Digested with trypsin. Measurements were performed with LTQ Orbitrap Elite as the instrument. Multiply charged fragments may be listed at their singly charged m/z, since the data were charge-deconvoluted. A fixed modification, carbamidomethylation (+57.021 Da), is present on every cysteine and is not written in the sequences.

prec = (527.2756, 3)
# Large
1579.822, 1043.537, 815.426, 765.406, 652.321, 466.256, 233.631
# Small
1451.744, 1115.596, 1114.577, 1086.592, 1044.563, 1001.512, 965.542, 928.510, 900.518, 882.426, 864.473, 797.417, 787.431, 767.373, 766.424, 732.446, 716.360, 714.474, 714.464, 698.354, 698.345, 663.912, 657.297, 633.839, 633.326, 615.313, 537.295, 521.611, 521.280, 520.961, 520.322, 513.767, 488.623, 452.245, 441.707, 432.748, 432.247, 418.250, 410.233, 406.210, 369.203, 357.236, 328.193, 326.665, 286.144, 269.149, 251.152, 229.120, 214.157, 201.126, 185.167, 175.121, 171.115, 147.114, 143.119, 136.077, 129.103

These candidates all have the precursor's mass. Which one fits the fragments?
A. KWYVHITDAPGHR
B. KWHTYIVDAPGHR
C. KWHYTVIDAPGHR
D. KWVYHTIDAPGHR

KWHYTVIDAPGHR, listed as C.

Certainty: 99%
Matched peaks:
precursor: 1579.822
y6: 652.321
y4: 466.256
b6: 815.426
b8: 1043.537
y7: 765.406
y4^2: 233.631
b5: 716.360
y5: 537.295
b9: 1114.577
b7: 928.510
b6-H2O: 797.417
a6: 787.431
a7: 900.518
y3: 369.203
y11^2: 633.326
precursor-NH3^3: 521.611
y5^2: 269.149
y12: 1451.744
b5-H2O: 698.345
y8: 864.473
b3: 452.245
precursor-H2O^3: 521.280
y6^2: 326.665
b4: 615.313
internal ID: 229.120
y1: 175.121
Y immonium: 136.077
internal TV: 201.126